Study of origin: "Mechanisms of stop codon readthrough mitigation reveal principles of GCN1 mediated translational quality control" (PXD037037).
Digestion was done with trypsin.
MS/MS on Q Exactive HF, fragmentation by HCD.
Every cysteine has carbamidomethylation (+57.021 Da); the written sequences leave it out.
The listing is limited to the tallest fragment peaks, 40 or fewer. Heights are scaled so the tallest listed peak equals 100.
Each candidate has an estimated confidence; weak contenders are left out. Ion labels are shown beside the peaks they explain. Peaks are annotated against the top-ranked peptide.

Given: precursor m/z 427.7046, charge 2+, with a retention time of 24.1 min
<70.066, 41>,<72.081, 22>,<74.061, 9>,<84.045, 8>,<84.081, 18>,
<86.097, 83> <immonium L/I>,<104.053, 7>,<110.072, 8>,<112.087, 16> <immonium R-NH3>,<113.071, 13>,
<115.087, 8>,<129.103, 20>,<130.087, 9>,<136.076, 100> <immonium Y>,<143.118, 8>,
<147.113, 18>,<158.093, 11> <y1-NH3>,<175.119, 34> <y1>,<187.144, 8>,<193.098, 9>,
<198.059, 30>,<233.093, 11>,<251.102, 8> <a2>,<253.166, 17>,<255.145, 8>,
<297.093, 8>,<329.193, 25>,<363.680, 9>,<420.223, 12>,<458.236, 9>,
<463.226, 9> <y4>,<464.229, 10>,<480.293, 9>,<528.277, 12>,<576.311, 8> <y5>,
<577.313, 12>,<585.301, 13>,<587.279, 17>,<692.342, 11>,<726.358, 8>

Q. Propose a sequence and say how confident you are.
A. YDINSSR, probability 0.90

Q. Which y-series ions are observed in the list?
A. y1, y4 and y5.